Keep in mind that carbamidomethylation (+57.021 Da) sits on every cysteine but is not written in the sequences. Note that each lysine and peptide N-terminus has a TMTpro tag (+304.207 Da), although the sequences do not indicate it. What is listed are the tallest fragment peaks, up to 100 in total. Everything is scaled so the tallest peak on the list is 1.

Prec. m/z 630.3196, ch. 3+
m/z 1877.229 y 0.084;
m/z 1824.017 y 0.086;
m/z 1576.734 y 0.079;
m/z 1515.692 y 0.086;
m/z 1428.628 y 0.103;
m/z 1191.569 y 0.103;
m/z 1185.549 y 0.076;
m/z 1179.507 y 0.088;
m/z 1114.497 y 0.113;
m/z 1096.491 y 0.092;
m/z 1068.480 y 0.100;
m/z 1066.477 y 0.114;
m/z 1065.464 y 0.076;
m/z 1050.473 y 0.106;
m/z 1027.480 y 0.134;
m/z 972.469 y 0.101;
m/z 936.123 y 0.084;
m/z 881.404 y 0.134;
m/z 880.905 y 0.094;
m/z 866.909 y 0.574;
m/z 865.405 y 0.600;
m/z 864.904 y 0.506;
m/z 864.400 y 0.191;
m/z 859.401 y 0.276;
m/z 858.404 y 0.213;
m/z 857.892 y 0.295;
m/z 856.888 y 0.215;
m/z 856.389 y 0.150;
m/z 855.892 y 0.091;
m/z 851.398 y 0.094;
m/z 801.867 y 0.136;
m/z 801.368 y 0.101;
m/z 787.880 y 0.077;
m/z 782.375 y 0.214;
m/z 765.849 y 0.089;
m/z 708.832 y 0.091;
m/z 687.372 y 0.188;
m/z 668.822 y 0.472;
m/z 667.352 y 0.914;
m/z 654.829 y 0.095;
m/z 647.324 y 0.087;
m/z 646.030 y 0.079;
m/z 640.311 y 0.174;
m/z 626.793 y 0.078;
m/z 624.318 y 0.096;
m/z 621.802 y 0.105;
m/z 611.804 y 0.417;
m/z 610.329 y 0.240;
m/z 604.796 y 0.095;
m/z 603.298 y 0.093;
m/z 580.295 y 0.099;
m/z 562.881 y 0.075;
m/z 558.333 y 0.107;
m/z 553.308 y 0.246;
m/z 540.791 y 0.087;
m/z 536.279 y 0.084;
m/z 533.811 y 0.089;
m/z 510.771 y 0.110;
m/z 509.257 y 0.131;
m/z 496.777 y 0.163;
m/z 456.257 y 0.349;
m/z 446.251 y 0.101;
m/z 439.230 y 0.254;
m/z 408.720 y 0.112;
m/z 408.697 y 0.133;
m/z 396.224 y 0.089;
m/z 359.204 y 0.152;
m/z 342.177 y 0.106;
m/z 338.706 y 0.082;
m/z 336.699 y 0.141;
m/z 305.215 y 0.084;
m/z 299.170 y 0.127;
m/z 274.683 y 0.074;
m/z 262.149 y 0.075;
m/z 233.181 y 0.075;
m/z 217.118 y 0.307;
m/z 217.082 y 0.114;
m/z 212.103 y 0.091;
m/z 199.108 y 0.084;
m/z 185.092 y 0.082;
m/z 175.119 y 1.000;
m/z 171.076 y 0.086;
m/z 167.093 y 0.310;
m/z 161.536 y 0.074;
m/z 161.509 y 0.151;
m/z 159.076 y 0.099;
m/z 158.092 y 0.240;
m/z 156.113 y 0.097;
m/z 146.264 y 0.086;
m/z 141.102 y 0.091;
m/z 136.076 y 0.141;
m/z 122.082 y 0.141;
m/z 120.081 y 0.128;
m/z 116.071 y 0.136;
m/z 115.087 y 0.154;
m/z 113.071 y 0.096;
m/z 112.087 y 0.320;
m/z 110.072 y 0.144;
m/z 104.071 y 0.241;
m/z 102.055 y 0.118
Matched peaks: 175.119 (y1) | 262.149 (y2) | 359.204 (y3) | 456.257 (y4) | 553.308 (y5) | 610.329 (y6) | 667.352 (y7) | 782.375 (y8) | 1027.480 (y11) | 1114.497 (y12) | 1185.549 (y13) | 1428.628 (y16) | 510.771 (b8²⁺) | 611.804 (b10²⁺) | 640.311 (b11²⁺) | 668.822 (b12²⁺) | 158.092 (y1-NH3) | 342.177 (y3-NH3) | 439.230 (y4-NH3) | 536.279 (y5-NH3) | 851.398 (y9-H2O) | 1096.491 (y12-H2O) | 558.333 (b3-NH3) | 687.372 (b4-NH3) | 708.832 (b13-NH3²⁺) | 624.318 (p-H2O³⁺) | 212.103 (internal GGP) | 102.055 (imm(E)) | 112.087 (imm(R-NH3)) | 305.215 (tag ion)
Likeliest peptide: RGGEASGTSDGGPPPSR, probability 99%
PTMs: only the fixed ones
Formula: C70[13C]7H126N24[15N]2O29
Precursor mass error: +0.5 ppm
Cleavages seen: 13 of 16
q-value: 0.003
Protein: Segment polarity protein dishevelled homolog DVL-2 (DVL2, O14641)
Residues: 633-649
Organism: Homo sapiens
Precursor neutral mass: 1887.937 Da
Stretches of unproven order: G2-E4, G7-T8

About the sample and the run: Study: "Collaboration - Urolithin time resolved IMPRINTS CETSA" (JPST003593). The sample is from Homo sapiens. Time-resolved IMPRINTS-CETSA was used to profile changes in protein thermal stability and abundance in HEK293 cells treated with urolithin. Cells from three biological replicates treated with DMSO or urolithin for 30 min, 2 h, 6 h and 12 h were heated and multiplexed with TMT16 labels, and each multiplex was fractionated before LC-MS. Sample conditions: strain: HEK293; material: cells; fraction: 18. Protease for the digest: trypsin. Peptides were fragmented with HCD and the spectra were recorded on Q Exactive.